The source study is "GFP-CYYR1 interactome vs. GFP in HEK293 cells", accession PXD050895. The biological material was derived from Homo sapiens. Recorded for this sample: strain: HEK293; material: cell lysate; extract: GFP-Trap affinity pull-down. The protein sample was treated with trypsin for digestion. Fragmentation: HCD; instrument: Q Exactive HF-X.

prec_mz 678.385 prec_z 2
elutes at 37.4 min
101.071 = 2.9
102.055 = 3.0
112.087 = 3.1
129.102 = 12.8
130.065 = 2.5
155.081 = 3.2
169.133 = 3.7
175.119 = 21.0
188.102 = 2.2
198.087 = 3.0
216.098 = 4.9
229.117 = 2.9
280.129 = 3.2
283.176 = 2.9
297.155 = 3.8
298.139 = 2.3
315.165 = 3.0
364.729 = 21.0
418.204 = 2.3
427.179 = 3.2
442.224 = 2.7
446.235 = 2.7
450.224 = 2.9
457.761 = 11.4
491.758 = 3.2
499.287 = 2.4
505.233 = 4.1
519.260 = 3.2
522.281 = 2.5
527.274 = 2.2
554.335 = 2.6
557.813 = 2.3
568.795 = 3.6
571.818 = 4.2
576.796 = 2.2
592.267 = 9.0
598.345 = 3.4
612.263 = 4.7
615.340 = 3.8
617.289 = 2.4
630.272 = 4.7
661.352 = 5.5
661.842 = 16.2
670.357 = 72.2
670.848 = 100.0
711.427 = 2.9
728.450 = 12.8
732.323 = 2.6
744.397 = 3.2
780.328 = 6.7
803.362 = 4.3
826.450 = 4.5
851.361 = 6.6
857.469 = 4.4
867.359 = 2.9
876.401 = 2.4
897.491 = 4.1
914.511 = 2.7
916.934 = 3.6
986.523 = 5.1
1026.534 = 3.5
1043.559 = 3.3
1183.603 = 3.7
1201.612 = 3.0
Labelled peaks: a2 (101.071), immonium E (102.055), immonium R-NH3 (112.087), y1 (175.119), y4 (446.235), b5 (499.287), y10^2+ (557.813), y7 (744.397), y9 (986.523)
Match: AGLKELQAVSPSR, probability 0.90
Formula: C58H102N18O19 | Calculated mass: 1354.7569 Da | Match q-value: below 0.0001 | Taxon: Homo sapiens
Probable co-eluting peptide: QSVEADINGLRR [z=2] - b2 (216.098), b3 (315.165), b6 (630.272), y6 (728.450), y8 (914.511), y9 (1043.559), b11 (1183.603)